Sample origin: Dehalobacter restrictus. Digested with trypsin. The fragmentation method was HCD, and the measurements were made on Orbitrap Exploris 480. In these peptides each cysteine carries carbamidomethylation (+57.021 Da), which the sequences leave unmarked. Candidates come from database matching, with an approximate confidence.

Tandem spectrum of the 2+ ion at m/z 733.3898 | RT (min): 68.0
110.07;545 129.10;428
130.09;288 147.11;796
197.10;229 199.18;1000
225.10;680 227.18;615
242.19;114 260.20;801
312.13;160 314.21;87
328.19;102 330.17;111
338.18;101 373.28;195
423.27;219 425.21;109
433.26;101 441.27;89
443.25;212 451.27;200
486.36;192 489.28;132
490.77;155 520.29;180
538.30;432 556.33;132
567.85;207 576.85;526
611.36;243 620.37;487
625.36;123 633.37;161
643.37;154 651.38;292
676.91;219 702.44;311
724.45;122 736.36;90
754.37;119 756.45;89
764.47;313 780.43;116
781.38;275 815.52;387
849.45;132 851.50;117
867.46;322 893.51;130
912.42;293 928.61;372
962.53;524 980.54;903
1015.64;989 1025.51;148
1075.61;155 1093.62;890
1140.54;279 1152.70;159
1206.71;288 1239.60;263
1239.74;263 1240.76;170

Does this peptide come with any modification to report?
No modifications to list.

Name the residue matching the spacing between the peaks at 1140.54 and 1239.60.
It works out to 99.06, which fits valine (V) (residue mass 99.07).

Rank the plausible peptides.
LIVDLMYEGGISR, 0.99

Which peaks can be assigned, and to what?
199.18 a(2)
227.18 b(2)
441.27 b(4)
489.28 y(5)
781.38 y(7)
912.42 y(8)
1025.51 y(9)
1140.54 y(10)
1239.60 y(11)
Further peaks fit a co-eluting peptide: ILSHSLLSELIIK [z=2] - y(1) 147.11, y(2) 260.20, b(3) 314.21, y(3) 373.28, b(4) 451.27, y(4) 486.36, b(5) 538.30, b(6) 651.38, y(6) 702.44, b(7) 764.47, y(7) 815.52, b(8) 851.50, y(8) 928.61, b(9) 980.54, y(9) 1015.64, b(10) 1093.62, y(10) 1152.70, b(11) 1206.71, y(11) 1239.74